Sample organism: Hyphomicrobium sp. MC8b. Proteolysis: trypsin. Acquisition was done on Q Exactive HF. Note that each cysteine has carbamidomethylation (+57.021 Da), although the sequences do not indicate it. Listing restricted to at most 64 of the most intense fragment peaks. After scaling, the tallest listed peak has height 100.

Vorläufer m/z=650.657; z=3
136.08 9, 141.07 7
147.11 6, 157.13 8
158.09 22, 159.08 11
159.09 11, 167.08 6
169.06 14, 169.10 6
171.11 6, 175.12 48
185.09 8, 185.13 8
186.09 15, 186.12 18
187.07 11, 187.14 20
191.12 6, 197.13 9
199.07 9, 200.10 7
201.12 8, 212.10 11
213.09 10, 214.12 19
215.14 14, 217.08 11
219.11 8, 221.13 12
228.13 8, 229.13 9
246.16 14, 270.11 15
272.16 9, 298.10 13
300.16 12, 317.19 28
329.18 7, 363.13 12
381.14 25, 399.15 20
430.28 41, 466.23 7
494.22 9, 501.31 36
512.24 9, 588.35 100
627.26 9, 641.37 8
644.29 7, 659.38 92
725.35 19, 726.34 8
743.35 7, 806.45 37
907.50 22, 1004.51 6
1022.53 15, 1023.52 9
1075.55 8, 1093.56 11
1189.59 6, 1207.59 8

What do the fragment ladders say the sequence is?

The precursor's neutral mass is 1948.949 Da, given m/z 650.657 and charge 3+.

y ions in order from the C-terminus, measured from water plus a proton (19.018):
y1 175.12: +156.10 = R
y2 246.16: +71.04 = A
y3 317.19: +71.03 = A
y4 430.28: +113.09 = L/I
y5 501.31: +71.03 = A
y6 588.35: +87.04 = S
y7 659.38: +71.03 = A
y8 806.45: +147.07 = F
y9 907.50: +101.05 = T
y10 1022.53: +115.03 = D
y11 1093.56: +71.03 = A
The gap from the last y ion to the whole peptide (MH+) is 856.40, which corresponds to a stretch of undetermined residues

Here is the b series, read from the N-terminus and starting from a proton (1.007):
b(n) 187.07: +186.06 = possibly W, or A + D, or E + G (order not shown)
b(n) 644.29: +457.22 = a stretch of undetermined residues
b(n) 743.35: +99.06 = V

Given the precursor mass, the b ion at 743.35 and the y ion at 1093.56 break bonds that are 114.05 apart: N

Combined: {186.06}{457.22}VNADTFASALAAR. These steps give only the mass of each gap. Read L as L or I.

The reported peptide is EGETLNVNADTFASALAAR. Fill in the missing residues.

- EG: calculated 186.064, observed 186.06
- ETLN: calculated 457.217, observed 457.22
Whole peptide: calculated 1948.949 Da, measured 1948.949.

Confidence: 99%
Fragment annotation:
ion	m/z
AL-CO internal	157.13
y1-NH3	158.09
a2	159.08
b2-H2O	169.06
y1	175.12
AL internal	185.13
NA internal	186.09
NV-CO internal	186.12
b2	187.07
TL-CO internal	187.14
FA-CO internal	191.12
TL-H2O internal	197.13
DT-H2O internal	199.07
NV internal	214.12
TL internal	215.14
DT internal	217.08
FA internal	219.11
LN internal	228.13
y2-NH3	229.13
y2	246.16
SAL internal	272.16
b3-H2O	298.10
y3-NH3	300.16
y3	317.19
TLN internal	329.18
b4-H2O	399.15
y4	430.28
y5	501.31
b5-H2O	512.24
y6	588.35
b6-NH3	627.26
y7-H2O	641.37
b6	644.29
y7	659.38
b7-H2O	725.35
b7	743.35
y8	806.45
y9	907.50
y10-H2O	1004.51
y10	1022.53
y11-H2O	1075.55
y11	1093.56
y12-H2O	1189.59